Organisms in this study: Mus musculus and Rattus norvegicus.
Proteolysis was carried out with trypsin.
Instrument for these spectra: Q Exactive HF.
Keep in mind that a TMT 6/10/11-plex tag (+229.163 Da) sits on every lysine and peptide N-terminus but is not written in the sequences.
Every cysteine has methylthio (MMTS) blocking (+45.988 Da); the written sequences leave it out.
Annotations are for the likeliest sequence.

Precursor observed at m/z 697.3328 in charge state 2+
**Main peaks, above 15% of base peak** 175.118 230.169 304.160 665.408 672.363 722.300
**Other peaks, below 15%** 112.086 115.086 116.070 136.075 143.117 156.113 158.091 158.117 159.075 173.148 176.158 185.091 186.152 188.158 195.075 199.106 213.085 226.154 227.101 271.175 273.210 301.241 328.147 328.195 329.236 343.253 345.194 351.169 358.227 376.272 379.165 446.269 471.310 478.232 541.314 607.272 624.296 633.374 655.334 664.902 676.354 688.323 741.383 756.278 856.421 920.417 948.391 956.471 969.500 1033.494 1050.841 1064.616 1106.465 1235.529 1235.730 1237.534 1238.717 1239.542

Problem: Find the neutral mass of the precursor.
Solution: With 1.00728 as the proton mass, (m/z − 1.00728) × 2 = 1392.651 Da.

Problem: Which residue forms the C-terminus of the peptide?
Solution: Arginine (R).

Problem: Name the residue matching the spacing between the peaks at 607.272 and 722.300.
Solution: Gap of 115.028 observed, consistent with residue mass 115.027 for aspartate (D).

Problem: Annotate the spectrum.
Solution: immonium R-NH3 at 112.086, y1-NH3 at 158.091, internal-TG at 159.075, y1 at 175.118, internal-DP-CO at 185.091, internal-PE-CO at 199.106, internal-DP at 213.085, internal-PE at 227.101, intact tag at 230.169, y2-NH3 at 271.175, internal-PET at 328.147, y3-NH3 at 328.195, a1 at 351.169, b1 at 379.165, y4 at 446.269, b2 at 478.232, b3 at 607.272, y6-NH3 at 655.334, y6 at 672.363, parent-H2O 2+ at 688.323, b4 at 722.300, b6 at 948.391, b8 at 1106.465

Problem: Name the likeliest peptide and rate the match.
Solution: CVEDPETGLR (near certain)

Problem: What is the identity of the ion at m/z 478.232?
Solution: Identity of m/z 478.232: b2 - the first 2 residues (CV), charge 1+.

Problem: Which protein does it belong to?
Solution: Plectin (Plec, Q9QXS1, Mus musculus), residues 3015 to 3024 (not unique: other genes encoding it, 2).

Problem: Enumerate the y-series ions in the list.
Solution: y1, y4 and y6.